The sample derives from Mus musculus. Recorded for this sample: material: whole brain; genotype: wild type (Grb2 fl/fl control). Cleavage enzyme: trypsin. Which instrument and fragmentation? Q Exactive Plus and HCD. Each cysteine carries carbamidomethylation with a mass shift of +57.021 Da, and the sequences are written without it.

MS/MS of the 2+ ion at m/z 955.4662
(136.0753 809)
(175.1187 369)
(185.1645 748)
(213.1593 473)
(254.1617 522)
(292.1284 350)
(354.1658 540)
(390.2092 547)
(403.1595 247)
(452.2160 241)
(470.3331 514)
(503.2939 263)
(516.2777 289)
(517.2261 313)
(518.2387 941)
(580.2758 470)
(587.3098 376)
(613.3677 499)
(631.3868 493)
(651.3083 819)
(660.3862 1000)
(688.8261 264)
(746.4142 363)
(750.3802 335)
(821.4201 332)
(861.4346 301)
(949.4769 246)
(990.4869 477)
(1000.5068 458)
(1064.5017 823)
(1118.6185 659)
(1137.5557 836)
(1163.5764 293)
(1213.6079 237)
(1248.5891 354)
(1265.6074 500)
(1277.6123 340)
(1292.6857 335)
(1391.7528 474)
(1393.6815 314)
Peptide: IVFDSANVDQAVAGAM[Oxidation]ASK - almost certain, 99%
Modified residues: oxidation on M16 | Calculated mass: 1908.9251 Da | Precursor error: -3.8 ppm | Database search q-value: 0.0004 | Protein's organism: Mus musculus | Precursor neutral mass: 1908.918 Da | Cleavage: one end was not made by the enzyme | Order not shown by the fragments: I1-V2, F3-A6, G14-A15, M16-K19
Ion assignments: 452.2160 -> y4, 580.2758 -> y6 +GA, 651.3083 -> y7 +A, 750.3802 -> y8 +V, 821.4201 -> y9 +A, 949.4769 -> y10 +Q, 1064.5017 -> y11 +D, 1163.5764 -> y12 +V, 1277.6123 -> y13 +N, 213.1593 -> b2 +IV, 516.2777 -> y6-CH4SO, 587.3098 -> y7-CH4SO, 1000.5068 -> y11-CH4SO, 1213.6079 -> y13-CH4SO, 185.1645 -> a2